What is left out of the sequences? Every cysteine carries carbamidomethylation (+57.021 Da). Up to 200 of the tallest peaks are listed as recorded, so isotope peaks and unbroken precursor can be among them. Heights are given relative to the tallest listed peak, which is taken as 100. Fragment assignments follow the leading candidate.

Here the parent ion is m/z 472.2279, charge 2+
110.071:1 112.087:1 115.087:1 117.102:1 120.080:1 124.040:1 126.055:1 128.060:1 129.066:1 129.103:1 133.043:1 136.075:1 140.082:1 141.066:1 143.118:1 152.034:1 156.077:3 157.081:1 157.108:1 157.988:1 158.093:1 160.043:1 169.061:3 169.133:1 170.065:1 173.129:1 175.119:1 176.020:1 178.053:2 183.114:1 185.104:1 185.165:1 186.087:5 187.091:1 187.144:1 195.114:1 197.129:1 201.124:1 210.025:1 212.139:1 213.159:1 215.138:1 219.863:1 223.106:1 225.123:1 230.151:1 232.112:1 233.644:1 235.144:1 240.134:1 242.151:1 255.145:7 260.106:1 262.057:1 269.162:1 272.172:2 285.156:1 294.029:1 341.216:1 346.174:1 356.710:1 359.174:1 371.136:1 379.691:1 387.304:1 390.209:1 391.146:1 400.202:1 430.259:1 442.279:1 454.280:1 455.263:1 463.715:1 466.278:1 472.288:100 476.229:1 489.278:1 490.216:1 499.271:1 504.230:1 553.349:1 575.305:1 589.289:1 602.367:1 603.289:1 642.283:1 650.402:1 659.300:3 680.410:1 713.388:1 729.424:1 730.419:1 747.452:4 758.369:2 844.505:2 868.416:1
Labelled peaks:
y1+ +H: 156.077
y2+ +I: 269.162
y3+ +M: 400.202
y4+ +V: 499.271
y5+ +C: 659.300
y6+ +V: 758.369
y6++: 379.691
b2+ +GQ: 186.087
b3+ +V: 285.156
b2-NH3+: 169.061
a2+: 158.093
precursor-NH3++: 463.715
int(VCV): 359.174
int(CVM): 391.146
int(VCVM): 490.216
int(CVMI): 504.230
H immonium: 110.071
C(cam) immonium: 133.043
y1+ iso1: 157.081
b2-NH3+ iso1: 170.065
b2+ iso1: 187.091
Best match: GQVCVMIH
Confidence: 99%
PTMs: only the fixed ones
Calculated monoisotopic mass: 942.4415 Da
Precursor mass error: -0.3 ppm
Matched intensity: 15%
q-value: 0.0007
Protein: RNA-splicing ligase RtcB homolog (RTCB, Q9Y3I0)
Species: Homo sapiens

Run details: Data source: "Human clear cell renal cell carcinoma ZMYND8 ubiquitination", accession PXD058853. The biological source of the sample is Homo sapiens. The study asks how the ubiquitin ligase adaptor SPOP modifies ZMYND8 in clear cell renal cell carcinoma and drives mTOR inhibitor resistance. For this dataset, tagged ZMYND8 was co-expressed with ubiquitin and SPOP in 293T cells and immunopurified (anti-HA or anti-Flag) to map ubiquitination sites. Sample conditions: strain: HEK293T; material: cell lysate immunoprecipitate; genotype: overexpression of tagged ZMYND8, ubiquitin and SPOP. Protein cleavage by trypsin. The spectra were recorded on LTQ Orbitrap Elite. Peaks come from MaxQuant's processed lists, in which most multiply charged fragments are given as 1+.